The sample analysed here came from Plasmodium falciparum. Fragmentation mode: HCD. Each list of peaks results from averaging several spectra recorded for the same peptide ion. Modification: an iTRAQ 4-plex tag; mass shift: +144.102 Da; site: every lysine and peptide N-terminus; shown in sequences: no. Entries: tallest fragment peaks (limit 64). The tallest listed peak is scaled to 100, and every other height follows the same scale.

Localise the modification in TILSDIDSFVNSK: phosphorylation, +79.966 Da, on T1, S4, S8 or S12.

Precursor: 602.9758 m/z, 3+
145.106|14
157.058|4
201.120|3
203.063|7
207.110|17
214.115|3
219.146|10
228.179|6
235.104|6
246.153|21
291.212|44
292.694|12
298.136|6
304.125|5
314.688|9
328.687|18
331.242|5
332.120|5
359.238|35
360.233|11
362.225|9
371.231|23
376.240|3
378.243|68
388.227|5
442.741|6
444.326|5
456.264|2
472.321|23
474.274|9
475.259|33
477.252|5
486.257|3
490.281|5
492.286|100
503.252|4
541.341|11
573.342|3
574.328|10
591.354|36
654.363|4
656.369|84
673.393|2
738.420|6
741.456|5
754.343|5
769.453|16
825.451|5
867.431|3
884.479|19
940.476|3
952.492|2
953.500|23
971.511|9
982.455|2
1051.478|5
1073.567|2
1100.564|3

The modification must be on S4, not on T1, to fit b1+ at 246.153, b2+ at 359.238 and b3+ at 472.321. The site that agrees with b5+ at 754.343, y6+ at 825.451 and y7+ at 940.476 is S4 and not S8. Modification at S4 explains y2+ at 378.243, y3+ at 492.286 and y4+ at 591.354; modification at S12 does not. The modified residue is S4: TILS(+79.97)DIDSFVNSK.

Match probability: 0.99
Annotated peaks:
ion	m/z
y1+	291.212
y2+	378.243
y3+	492.286
y4+	591.354
y5+	738.420
y6+	825.451
y7+	940.476
b1+	246.153
b2+	359.238
b3+	472.321
b5+	754.343
b6+	867.431
b7+	982.455
y2-H2O+	360.233
y3-H2O+	474.274
y3-NH3+	475.259
y4-H2O+	573.342
y4-NH3+	574.328
b4-H3PO4+	541.341
b5-H3PO4+	656.369
b6-H3PO4+	769.453
b7-H3PO4+	884.479
b8-H3PO4+	971.511
b8-H2O+	1051.478
a2+	331.242
a3+	444.326
internal DS	203.063
internal SF-CO	207.110
internal VN	214.115
internal SF	235.104
tag ion	145.106